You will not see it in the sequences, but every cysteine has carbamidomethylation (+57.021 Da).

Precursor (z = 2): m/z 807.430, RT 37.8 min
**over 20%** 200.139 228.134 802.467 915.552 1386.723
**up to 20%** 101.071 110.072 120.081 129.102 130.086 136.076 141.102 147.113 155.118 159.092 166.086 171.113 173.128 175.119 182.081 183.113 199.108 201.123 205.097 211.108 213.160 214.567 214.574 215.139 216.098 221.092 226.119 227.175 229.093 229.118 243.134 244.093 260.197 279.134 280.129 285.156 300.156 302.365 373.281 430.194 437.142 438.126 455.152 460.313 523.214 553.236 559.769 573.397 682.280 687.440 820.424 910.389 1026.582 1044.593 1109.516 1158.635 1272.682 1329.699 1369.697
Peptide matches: {"NIGGNNELDNLSLIK": 0.99}
Chemical formula: C68H116N20O25; Calculated mass: 1612.8420 Da; Backbone bonds with an ion: 13 of 14; Precursor neutral mass: 1612.845 Da; Stretches of unproven order: N1-I2
Peak identities:
147.113 → y1 +K
260.197 → y2 +I
373.281 → y3 +L
460.313 → y4 +S
573.397 → y5 +L
687.440 → y6 +N
802.467 → y7 +D
915.552 → y8 +L
1044.593 → y9 +E
1158.635 → y10 +N
1272.682 → y11 +N
1329.699 → y12 +G
1386.723 → y13 +G
228.134 → b2 +NI
285.156 → b3 +G
129.102 → y1-H2O
130.086 → y1-NH3
1026.582 → y9-H2O
1369.697 → y13-NH3
211.108 → b2-NH3
553.236 → b6-NH3
682.280 → b7-NH3
910.389 → b9-NH3
200.139 → a2
171.113 → internal IG
173.128 → internal LS-CO
183.113 → internal LS-H2O
201.123 → internal LS
215.139 → internal EL-CO
216.098 → internal NE-CO
227.175 → internal LI
229.093 → internal NN
229.118 → internal LD
243.134 → internal EL
244.093 → internal NE
430.194 → internal DNLS

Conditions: Organism: Legionella pneumophila. Cleaved with trypsin. Note that the data were acquired on Q Exactive with HCD fragmentation.